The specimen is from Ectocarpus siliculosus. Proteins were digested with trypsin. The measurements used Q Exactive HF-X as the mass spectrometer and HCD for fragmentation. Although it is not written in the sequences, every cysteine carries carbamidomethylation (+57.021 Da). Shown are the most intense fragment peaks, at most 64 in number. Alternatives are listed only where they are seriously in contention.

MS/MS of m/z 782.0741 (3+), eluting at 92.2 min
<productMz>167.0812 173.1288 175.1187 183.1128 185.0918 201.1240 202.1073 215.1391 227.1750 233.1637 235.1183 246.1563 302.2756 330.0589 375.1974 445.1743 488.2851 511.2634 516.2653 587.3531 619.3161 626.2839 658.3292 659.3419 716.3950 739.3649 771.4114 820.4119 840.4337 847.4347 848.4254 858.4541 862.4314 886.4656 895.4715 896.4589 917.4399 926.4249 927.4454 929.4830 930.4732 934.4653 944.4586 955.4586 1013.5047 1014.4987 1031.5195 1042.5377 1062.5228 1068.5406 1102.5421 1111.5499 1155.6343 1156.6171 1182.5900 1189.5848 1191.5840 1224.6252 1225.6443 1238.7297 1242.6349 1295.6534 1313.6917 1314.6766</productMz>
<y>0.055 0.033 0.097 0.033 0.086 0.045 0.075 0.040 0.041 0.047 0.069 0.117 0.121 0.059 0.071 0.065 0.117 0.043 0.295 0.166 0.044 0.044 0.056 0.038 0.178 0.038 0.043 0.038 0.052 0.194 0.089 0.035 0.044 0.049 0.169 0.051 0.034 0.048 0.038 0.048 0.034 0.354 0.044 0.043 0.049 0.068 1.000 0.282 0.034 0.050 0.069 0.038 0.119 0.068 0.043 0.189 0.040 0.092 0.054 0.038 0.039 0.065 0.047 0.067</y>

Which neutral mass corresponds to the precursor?
Computed: 2343.200 Da. Method: (m/z − 1.00728) × 3.

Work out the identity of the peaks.
y1 +R at 175.1187, y2 +A at 246.1563, y3 +E at 375.1974, y4 +L at 488.2851, y5 +V at 587.3531, y6 +E at 716.3950, y7 +M at 847.4347, y8 +S at 934.4653, y9 +P at 1031.5195, y9++ at 516.2653, y10 +A at 1102.5421, y11 +S at 1189.5848, b6 at 619.3161, b8 +YL at 895.4715, b9 +F at 1042.5377, b10 +I at 1155.6343, b11 +S at 1242.6349, b12 +A at 1313.6917, y8-NH3 at 917.4399, y9-H2O at 1013.5047, y9-NH3 at 1014.4987, b11-H2O at 1224.6252, internal PS-H2O at 167.0812, internal IS-CO at 173.1288, internal IS-H2O at 183.1128, internal PS at 185.0918, internal IS at 201.1240, internal PH at 235.1183, internal PSME at 445.1743, internal PHYL at 511.2634

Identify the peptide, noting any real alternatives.
GVLDPHYLFISAPSMEVLEAR
Posterior probability: 99%

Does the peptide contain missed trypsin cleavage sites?
No site was missed.

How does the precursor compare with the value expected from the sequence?
Against the calculated m/z of 782.0717, the error is +3.1 ppm.